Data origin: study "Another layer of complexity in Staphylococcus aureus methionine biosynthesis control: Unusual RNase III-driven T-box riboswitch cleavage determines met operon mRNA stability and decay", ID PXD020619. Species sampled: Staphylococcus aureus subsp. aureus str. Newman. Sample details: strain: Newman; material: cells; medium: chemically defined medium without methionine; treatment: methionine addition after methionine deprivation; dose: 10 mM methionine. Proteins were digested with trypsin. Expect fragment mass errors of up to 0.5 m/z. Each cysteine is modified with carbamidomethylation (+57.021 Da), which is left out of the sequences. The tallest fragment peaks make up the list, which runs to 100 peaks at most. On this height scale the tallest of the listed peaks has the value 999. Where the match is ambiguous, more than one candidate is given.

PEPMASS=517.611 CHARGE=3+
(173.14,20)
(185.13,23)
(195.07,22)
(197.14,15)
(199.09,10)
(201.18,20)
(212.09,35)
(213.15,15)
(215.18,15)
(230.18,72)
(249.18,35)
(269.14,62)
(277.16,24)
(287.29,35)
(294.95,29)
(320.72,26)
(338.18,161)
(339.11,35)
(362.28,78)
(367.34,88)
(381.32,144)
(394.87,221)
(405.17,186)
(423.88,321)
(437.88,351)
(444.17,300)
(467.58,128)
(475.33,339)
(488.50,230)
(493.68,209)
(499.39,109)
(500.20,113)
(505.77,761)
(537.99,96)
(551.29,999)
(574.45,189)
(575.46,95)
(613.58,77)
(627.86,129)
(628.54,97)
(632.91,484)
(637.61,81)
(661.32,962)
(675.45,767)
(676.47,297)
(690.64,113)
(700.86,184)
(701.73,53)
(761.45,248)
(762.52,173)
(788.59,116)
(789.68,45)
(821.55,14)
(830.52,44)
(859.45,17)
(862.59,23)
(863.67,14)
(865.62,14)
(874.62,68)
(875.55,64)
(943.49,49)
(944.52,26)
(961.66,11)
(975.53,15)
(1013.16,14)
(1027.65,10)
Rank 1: DNGYDVVIGIR(+10)PGR(+10)
Estimated probability: 0.75
Also possible: DNGYDVVIGLR(+10)PGR(+10) (0.20)
Mass alone cannot separate the I and L versions.
Observed mass: 1549.811 Da
Annotated peaks (top candidate): 551.29 [y10^2]; 661.32 [y12^2]; 675.45 [y6]; 632.91 [y11^2]; 444.17 [y8^2]; 676.47 [y6 isotope]; 394.87 [y7^2]; 338.18 [y6^2]; 467.58 [b9^2]; 788.59 [y7]; 230.18 [b2]; 269.14 [b3-H2O]; 789.68 [y7 isotope]; 287.29 [b3]; 212.09 [b2-H2O]; 185.13 [y1]